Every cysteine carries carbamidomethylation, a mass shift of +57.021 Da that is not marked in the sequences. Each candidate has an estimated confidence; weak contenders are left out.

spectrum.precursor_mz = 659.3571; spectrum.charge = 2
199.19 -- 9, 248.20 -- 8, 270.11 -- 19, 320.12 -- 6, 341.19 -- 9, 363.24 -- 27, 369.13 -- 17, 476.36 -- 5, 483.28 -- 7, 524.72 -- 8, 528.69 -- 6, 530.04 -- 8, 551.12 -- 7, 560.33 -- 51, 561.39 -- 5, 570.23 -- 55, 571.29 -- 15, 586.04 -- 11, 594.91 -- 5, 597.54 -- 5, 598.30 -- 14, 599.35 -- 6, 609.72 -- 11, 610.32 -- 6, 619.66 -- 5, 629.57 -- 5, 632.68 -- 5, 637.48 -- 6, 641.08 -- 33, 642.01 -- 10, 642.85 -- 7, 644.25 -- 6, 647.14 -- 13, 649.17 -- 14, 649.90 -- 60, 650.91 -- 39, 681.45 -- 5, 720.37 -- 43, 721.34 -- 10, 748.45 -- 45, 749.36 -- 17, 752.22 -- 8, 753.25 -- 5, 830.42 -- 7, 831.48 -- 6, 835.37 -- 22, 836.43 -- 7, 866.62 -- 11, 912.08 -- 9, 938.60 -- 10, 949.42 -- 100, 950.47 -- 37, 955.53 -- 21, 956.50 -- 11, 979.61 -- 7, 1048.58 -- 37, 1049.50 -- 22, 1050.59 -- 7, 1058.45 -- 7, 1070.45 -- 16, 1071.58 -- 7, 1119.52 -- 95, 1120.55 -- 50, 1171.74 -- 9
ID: VVAVNDPFIDTK
Posterior probability: 99%
PTMs: none
Calculated mass: 1316.6976 Da
Error: +1.5 ppm
Bonds covered: 9 of 11
Organism: Ceratopteris richardii
Peak assignments:
199.19 -- 9 = b2, 248.20 -- 8 = y2, 270.11 -- 19 = b3, 320.12 -- 6 = ?, 341.19 -- 9 = a4, 363.24 -- 27 = y3, 369.13 -- 17 = b4, 476.36 -- 5 = y4, 483.28 -- 7 = b5, 524.72 -- 8 = y9^2, 528.69 -- 6 = ?, 530.04 -- 8 = ?, 551.12 -- 7 = ?, 560.33 -- 51 = y10^2, 561.39 -- 5 = ?, 570.23 -- 55 = ?, 571.29 -- 15 = ?, 586.04 -- 11 = ?, 594.91 -- 5 = ?, 597.54 -- 5 = ?, 598.30 -- 14 = b6, 599.35 -- 6 = b6 13C, 609.72 -- 11 = y11^2, 610.32 -- 6 = ?, 619.66 -- 5 = ?, 629.57 -- 5 = ?, 632.68 -- 5 = ?, 637.48 -- 6 = ?, 641.08 -- 33 = ?, 642.01 -- 10 = ?, 642.85 -- 7 = ?, 644.25 -- 6 = ?, 647.14 -- 13 = ?, 649.17 -- 14 = ?, 649.90 -- 60 = precursor-H2O^2, 650.91 -- 39 = ?, 681.45 -- 5 = ?, 720.37 -- 43 = y6, 721.34 -- 10 = y6 13C, 748.45 -- 45 = ?, 749.36 -- 17 = ?, 752.22 -- 8 = ?, 753.25 -- 5 = ?, 830.42 -- 7 = ?, 831.48 -- 6 = ?, 835.37 -- 22 = y7, 836.43 -- 7 = y7 13C, 866.62 -- 11 = ?, 912.08 -- 9 = ?, 938.60 -- 10 = ?, 949.42 -- 100 = y8, 950.47 -- 37 = y8 13C, 955.53 -- 21 = b9, 956.50 -- 11 = b9 13C, 979.61 -- 7 = ?, 1048.58 -- 37 = y9, 1049.50 -- 22 = y9 13C, 1050.59 -- 7 = ?, 1058.45 -- 7 = ?, 1070.45 -- 16 = b10, 1071.58 -- 7 = b10 13C, 1119.52 -- 95 = y10, 1120.55 -- 50 = y10 13C, 1171.74 -- 9 = ?

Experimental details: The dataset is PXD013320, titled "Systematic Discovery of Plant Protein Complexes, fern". The sample derives from Ceratopteris richardii. Conditions of this sample: run type: fraction series; material: frond extract; extract: native extract, size exclusion chromatography. Digestion of the proteins employed trypsin. Data were collected on Orbitrap Fusion. MS2 resolution: low (0.5 m/z tolerance).